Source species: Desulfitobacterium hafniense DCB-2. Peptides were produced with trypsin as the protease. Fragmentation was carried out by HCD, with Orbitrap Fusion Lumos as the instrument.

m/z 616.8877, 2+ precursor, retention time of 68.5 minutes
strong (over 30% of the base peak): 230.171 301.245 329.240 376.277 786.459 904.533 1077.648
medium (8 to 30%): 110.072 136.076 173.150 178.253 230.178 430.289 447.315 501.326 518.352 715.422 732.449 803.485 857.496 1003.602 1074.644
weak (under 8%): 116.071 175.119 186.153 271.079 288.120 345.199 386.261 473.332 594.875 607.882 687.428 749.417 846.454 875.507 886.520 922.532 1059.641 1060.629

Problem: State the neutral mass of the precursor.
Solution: It is 1231.761 Da, since (m/z − 1.00728) × 2 gives that value.

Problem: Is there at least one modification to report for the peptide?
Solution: Yes, the following: a TMT 6/10/11-plex tag on the N-terminus and a TMT 6/10/11-plex tag on K8.

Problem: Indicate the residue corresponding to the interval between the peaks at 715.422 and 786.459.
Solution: The gap is 71.037, which matches alanine (A), residue mass 71.037.

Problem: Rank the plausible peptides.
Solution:
1. [+229.1629]-VTADVAAK[+229.1629] [99%]

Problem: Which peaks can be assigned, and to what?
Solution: 230.171 is intact tag, 904.533 is y(7), 329.240 is b(1), 301.245 is a(1), 786.459 is b(6), 376.277 is y(1), 715.422 is b(5), 518.352 is y(3), 447.315 is y(2), 803.485 is y(6), 857.496 is b(7), 430.289 is b(2), 501.326 is b(3), 732.449 is y(5), 288.120 is int(TAD), 473.332 is a(3), 687.428 is a(5), 607.882 is prec-H2O++, 886.520 is y(7)-H2O

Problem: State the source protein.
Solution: Chain A, iron Centre cytochrome c protein (Dhaf_3269, B8G2D7), residues 207 to 214.